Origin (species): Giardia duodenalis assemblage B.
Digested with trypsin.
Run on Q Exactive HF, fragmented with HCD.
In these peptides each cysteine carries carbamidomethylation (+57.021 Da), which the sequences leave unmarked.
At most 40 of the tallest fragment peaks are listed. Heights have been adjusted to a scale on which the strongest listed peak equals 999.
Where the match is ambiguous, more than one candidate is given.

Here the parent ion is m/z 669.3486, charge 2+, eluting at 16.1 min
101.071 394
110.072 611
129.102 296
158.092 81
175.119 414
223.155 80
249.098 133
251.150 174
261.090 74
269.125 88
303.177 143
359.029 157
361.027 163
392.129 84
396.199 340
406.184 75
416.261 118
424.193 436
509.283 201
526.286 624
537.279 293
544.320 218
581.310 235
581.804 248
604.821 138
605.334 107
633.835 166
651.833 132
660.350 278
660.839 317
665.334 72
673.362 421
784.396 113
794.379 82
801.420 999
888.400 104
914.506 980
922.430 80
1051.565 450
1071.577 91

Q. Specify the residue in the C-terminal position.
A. R = arginine.

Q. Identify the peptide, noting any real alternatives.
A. ASQHLQEQLQR - confident

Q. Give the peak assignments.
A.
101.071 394 imm Q
110.072 611 imm H
129.102 296 ?
158.092 81 y1-NH3
175.119 414 y1
223.155 80 int(HL-CO)
249.098 133 ?
251.150 174 int(HL)
261.090 74 ?
269.125 88 b3-H2O
303.177 143 y2
359.029 157 ?
361.027 163 ?
392.129 84 ?
396.199 340 a4
406.184 75 b4-H2O
416.261 118 y3
424.193 436 b4
509.283 201 a5
526.286 624 y8 2+
537.279 293 b5
544.320 218 y4
581.310 235 y9-H2O 2+
581.804 248 y9-NH3 2+
604.821 138 ?
605.334 107 ?
633.835 166 y10 2+
651.833 132 ?
660.350 278 precursor-H2O 2+
660.839 317 precursor-NH3 2+
665.334 72 b6
673.362 421 y5
784.396 113 y6-NH3
794.379 82 b7
801.420 999 y6
888.400 104 ?
914.506 980 y7
922.430 80 b8
1051.565 450 y8
1071.577 91 ?

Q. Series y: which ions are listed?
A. y1, y2, y3, y4, y5, y6, y7, y8 and y10.

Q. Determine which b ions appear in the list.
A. b4, b5, b6, b7 and b8.

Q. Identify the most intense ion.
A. m/z 801.420 = y6; the last 6 residues (QEQLQR), charge 1+.

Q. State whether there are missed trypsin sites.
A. None were missed.